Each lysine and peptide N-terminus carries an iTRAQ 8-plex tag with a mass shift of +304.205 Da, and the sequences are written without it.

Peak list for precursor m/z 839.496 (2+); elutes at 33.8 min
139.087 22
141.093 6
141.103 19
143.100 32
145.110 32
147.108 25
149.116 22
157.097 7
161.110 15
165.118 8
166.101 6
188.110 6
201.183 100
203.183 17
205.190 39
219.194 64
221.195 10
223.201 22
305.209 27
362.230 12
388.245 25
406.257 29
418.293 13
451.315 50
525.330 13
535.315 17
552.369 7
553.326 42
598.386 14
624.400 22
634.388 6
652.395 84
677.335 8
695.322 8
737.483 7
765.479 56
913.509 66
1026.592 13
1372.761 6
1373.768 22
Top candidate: TFVIPSMFK - 0.99
Elemental formula: C66[13C]14H128N16[15N]2O18S | Theoretical neutral mass: 1676.9785 Da | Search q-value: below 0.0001 | Protein's organism: Acanthochromis polyacanthus | Neutral mass: 1676.977 Da | Order not shown by the fragments: P5-M7
Fragment ions: 451.315 is y1, 598.386 is y2, 913.509 is y5, 1026.592 is y6, 406.257 is b1, 553.326 is b2, 652.395 is b3, 765.479 is b4, 535.315 is b2-H2O, 634.388 is b3-H2O, 525.330 is a2, 624.400 is a3, 737.483 is a4, 305.209 is cleaved tag

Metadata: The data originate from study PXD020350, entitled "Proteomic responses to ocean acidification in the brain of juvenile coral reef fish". The sample was sourced from Acanthochromis polyacanthus. Sample conditions: material: whole brain; time: juvenile, 5 weeks old; extract: protein, tryptic peptides, SCX fractionated; mixed channels: control and elevated CO2 (short-term, long-term, inter-generational) for sensitive and tolerant parental phenotypes. enzyme=trypsin. The experiment used Q Exactive HF as its mass spectrometer.